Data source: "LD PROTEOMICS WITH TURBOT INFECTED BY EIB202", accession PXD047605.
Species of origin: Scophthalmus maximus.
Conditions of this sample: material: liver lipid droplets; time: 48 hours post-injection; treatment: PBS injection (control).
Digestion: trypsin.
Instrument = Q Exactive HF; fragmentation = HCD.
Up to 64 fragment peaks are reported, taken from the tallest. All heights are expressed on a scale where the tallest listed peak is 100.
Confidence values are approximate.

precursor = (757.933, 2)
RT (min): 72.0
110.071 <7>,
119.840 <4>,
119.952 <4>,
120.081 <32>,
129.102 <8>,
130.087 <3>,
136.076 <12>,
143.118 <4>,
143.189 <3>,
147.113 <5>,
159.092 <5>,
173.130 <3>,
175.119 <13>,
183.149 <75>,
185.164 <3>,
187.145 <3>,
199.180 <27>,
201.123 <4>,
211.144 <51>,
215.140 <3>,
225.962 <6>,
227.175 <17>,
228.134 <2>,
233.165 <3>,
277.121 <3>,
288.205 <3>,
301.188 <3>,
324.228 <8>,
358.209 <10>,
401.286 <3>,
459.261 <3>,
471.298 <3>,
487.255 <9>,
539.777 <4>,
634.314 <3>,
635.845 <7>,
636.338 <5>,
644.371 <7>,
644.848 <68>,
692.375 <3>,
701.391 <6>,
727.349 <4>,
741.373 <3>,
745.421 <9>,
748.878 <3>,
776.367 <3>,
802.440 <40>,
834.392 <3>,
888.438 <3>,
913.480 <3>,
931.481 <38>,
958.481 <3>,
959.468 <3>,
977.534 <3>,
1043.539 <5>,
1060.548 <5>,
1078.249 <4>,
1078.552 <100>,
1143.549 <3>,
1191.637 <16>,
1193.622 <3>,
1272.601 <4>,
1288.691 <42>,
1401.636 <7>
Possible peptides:
- ILPIFEGTNEILR (confidence 99%)
Formula: C70H115N17O20 | Cleavages seen: 11 of 12 | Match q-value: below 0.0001 | Neutral mass: 1513.851 Da
Annotated peaks:
175.119,y1
288.205,y2
401.286,y3
644.371,y5
745.421,y6
802.440,y7
931.481,y8
1078.552,y9
539.777,y9^2
1191.637,y10
1288.691,y11
644.848,y11^2
701.391,y12^2
227.175,b2
324.228,b3
913.480,y8-H2O
1060.548,y9-H2O
635.845,y11-H2O^2
636.338,y11-NH3^2
199.180,a2
183.149,internal LP-CO
211.144,internal LP
358.209,internal PIF
471.298,internal LPIF
487.255,internal PIFE
120.081,imm(F)